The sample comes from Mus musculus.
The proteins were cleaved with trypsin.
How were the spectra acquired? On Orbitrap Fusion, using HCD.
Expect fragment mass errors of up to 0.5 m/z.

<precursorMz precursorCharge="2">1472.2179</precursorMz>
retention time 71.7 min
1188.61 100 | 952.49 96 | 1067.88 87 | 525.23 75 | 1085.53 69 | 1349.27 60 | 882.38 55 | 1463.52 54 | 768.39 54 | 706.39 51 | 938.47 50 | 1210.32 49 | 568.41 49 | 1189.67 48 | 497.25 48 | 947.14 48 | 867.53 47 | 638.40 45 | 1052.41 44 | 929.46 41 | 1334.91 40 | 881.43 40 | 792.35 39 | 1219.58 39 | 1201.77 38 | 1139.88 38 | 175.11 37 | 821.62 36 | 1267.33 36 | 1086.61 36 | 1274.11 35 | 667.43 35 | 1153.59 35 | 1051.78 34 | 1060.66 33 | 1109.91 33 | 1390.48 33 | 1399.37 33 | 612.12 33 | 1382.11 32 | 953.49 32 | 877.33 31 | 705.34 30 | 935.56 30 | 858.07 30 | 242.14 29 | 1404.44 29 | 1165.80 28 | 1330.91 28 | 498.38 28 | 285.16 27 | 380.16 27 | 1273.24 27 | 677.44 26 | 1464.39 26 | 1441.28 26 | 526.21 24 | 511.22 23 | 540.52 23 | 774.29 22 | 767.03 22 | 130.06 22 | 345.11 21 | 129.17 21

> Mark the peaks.
y4 at 525.23, y5 +L at 638.40, y7 +GW at 881.43, y8 +A at 952.49, y20^2 at 1188.61, y22^2 +LG at 1274.11, b2 +HF at 285.16, b4 +LL at 511.22, b5 +G at 568.41, b6 +H at 705.34, b7 +S at 792.35, b8 +H at 929.46, b19^2 at 1060.66, b20^2 +W at 1153.59, y1-H2O at 129.17, y1-NH3 at 130.06, b3-H2O at 380.16, b7-H2O at 774.29, a6 at 677.44, parent-H2O^2 at 1463.52, y4+i at 526.21, y8+i at 953.49

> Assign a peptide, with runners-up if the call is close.
HFLLGHSHGTNWVEYNVAGWLNYTK
How sure: confident

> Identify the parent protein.
Unconventional myosin-XVIIIa (Myo18a, Q9JMH9), residues 922 to 946.

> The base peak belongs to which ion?
The signal at m/z 1188.61 corresponds to y20^2, namely the last 20 residues (HSHGTNWVEYNVAGWLNYTK), charge 2+.

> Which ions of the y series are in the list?
y4, y5, y7, y8, y20 and y22.

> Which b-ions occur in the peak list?
b2, b4, b5, b6, b7, b8, b19 and b20.